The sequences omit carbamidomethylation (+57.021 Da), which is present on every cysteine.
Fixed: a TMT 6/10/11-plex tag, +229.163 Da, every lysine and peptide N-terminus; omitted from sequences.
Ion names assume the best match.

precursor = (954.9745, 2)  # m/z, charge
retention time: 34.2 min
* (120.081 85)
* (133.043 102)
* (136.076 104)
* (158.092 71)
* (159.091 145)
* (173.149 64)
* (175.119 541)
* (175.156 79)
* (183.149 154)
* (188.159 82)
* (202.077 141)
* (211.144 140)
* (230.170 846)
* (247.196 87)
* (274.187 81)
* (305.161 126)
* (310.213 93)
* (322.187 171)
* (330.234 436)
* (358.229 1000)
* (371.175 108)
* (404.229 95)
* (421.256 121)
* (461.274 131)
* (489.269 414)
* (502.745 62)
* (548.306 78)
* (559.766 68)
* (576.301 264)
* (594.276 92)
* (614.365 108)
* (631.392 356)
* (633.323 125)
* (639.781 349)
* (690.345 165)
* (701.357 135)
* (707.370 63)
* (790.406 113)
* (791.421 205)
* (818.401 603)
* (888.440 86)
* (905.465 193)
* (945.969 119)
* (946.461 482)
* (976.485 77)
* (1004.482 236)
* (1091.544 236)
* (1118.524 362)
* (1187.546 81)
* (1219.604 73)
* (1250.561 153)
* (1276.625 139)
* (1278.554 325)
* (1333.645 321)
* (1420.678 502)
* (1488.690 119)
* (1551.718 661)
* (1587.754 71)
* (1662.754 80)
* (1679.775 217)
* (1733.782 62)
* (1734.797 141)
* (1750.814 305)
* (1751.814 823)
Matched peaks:
  358.229 b(1)
  230.170 tag ion
  1551.718 y(13)
  818.401 b(6)
  175.119 y(1)
  1420.678 y(12)
  946.461 p-NH3^2
  330.234 a(1)
  489.269 b(2)
  1118.524 b(8)
  631.392 y(5)
  1278.554 b(9)
  1333.645 y(11)
  576.301 b(3)
  1004.482 b(7)
  1091.544 y(8)
  791.421 y(6)
  905.465 y(7)
  322.187 y(2)
  690.345 b(5)
  183.149 int. PI-CO
  1250.561 a(9)
  159.091 imm W
  211.144 int. PI
  1276.625 y(10)
  461.274 a(2)
  305.161 y(2)-NH3
  633.323 b(4)
  421.256 y(3)
  1488.690 b(11)
  945.969 p-H2O^2
  790.406 a(6)
  614.365 y(5)-NH3
  371.175 int. CPI
  133.043 imm C(cam)
  404.229 y(3)-NH3
  310.213 int. PIV
  888.440 y(7)-NH3
  120.081 imm F
  548.306 a(3)
  976.485 a(7)
  1219.604 y(9)
  1587.754 b(12)
  158.092 y(1)-NH3
What it could be:
1. QMSGGQWNCPIVFR [confident, 99%]
PTMs: only the fixed ones; Precursor error: +0.4 ppm; Explained intensity: 78%; Bond coverage: 12 of 13

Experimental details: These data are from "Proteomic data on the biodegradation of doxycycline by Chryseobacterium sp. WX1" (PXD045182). The origin of the sample is Chryseobacterium sp. P567. Conditions of this sample: strain: WX1; material: cells; time: 24 h; medium: doxycycline degradation medium. Protease for the digest: trypsin. Setup: Orbitrap Exploris 480, HCD.